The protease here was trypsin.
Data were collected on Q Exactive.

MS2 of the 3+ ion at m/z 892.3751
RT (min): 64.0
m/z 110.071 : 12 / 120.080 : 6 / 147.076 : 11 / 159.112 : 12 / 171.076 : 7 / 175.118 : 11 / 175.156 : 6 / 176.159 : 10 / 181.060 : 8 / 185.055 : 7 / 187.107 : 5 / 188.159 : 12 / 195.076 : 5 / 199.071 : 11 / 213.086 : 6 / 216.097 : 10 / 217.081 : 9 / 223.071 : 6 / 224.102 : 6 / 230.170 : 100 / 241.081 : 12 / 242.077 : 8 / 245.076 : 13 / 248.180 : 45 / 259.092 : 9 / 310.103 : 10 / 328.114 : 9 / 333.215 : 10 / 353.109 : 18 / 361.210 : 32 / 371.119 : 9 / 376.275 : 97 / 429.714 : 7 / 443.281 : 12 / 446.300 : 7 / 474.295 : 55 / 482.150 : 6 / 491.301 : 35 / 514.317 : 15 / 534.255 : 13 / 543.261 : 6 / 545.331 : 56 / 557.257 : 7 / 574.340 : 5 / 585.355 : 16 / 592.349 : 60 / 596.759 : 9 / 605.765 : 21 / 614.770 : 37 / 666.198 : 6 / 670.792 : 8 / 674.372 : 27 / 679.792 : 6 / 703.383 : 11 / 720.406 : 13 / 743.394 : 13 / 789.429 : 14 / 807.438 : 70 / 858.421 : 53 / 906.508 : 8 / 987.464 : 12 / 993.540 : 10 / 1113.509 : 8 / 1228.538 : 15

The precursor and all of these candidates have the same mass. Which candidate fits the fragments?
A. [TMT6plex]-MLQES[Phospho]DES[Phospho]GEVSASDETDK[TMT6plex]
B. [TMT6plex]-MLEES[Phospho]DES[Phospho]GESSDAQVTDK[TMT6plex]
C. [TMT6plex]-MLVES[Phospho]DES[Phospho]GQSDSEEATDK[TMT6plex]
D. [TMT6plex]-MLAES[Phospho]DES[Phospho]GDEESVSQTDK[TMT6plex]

D, peptide [TMT6plex]-MLAES[Phospho]DES[Phospho]GDEESVSQTDK[TMT6plex].

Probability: 95%
Fragment ions: int. SV-CO 159.11, int. SV 187.11, int. ES-H2O 199.07, int. SQ 216.10, int. ES 217.08, intact tag 230.17, int. EE-H2O 241.08, int. DE 245.08, int. EE 259.09, a1 333.22, b1 361.21, y1 376.28, a2 446.30, b2 474.30, y2 491.30, b3 545.33, y3-H2O 574.34, y3 592.35, b4 674.37, y4-NH3 703.38, y4 720.41, b5-H3PO4 743.39, y5-H2O 789.43, y5 807.44, b6-H3PO4 858.42, y6 906.51, b7-H3PO4 987.46, y7 993.54